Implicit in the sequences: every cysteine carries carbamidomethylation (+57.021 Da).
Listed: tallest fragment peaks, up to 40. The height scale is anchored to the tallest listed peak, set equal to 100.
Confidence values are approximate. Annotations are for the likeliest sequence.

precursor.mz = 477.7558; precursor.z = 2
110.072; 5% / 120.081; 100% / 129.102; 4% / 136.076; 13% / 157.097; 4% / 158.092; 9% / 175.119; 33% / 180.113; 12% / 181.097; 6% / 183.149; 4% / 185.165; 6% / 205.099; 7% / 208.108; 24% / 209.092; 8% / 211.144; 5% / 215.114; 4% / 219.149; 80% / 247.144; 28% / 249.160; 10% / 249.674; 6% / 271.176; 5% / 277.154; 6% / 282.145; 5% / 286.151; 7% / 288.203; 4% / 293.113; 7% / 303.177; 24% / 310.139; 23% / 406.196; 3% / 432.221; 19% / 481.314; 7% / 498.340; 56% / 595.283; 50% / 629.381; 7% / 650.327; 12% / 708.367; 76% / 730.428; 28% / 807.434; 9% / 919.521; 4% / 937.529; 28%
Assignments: 175.12 (y1 +R) | 303.18 (y3 +AG) | 432.22 (y4 +E) | 595.28 (y5 +Y) | 708.37 (y6 +I) | 807.43 (y7 +V) | 247.14 (b2 +FV) | 158.09 (y1-NH3) | 215.11 (y2-NH3) | 286.15 (y3-NH3) | 219.15 (a2) | 249.16 (IY-CO internal) | 277.15 (IY internal) | 293.11 (YE internal) | 406.20 (IYE internal) | 120.08 (imm. F) | 136.08 (imm. Y)
Putative peptide: FVIYEAGR
How sure: firm, 99%
Modified residues: none; Precursor mass error: -0.0 ppm; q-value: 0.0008; Order not shown by the fragments: A6-G7

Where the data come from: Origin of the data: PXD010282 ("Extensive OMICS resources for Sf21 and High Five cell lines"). The study covers Spodoptera frugiperda and Trichoplusia ni. Sample details: strain: Sf21; material: cells; extract: tryptic peptides, high pH reversed-phase prefractionated; method: MaxQuant Andromeda peak list, HCD FTMS. Protease for the digest: trypsin. Fragment peaks have been charge-reduced to 1+ wherever their charge could be determined.